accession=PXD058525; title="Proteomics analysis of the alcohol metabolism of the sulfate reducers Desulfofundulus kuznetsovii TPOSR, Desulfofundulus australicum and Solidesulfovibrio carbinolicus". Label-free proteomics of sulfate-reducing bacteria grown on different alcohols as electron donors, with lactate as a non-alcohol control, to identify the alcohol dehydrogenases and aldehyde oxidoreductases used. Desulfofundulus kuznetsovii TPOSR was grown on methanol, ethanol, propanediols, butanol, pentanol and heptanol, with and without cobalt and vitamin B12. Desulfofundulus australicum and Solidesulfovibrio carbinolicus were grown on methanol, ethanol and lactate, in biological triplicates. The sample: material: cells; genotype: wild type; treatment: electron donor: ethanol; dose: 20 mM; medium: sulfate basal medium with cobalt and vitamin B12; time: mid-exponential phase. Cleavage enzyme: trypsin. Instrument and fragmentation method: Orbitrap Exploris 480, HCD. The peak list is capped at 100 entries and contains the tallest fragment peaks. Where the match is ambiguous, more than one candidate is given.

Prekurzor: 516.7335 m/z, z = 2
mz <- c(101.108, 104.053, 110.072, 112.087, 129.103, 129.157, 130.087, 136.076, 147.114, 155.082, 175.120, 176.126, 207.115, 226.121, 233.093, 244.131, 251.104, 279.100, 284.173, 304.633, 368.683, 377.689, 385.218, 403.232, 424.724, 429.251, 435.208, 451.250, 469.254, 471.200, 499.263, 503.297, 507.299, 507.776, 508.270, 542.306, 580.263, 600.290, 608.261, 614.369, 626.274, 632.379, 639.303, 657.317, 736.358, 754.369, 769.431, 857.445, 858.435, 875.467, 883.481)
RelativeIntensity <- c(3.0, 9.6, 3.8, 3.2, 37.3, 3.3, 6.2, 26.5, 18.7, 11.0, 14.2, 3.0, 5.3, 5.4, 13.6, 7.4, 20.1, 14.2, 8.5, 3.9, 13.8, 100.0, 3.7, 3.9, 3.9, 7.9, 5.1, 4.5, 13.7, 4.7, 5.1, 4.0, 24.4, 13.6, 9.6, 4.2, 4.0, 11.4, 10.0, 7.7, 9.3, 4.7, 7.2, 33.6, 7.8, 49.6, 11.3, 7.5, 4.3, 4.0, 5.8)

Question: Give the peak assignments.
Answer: 147.11 y1, 284.17 y2, 469.25 y5, 600.29 y6, 657.32 y7, 754.37 y8, 377.69 y8(2+), 435.21 y9(2+), 279.10 b2, 129.10 y1-H2O, 130.09 y1-NH3, 251.10 a2, 155.08 int. PG, 101.11 immonium K, 104.05 immonium M, 110.07 immonium H, 136.08 immonium Y

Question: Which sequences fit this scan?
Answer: {"YDPGMGGAHK": "99%"}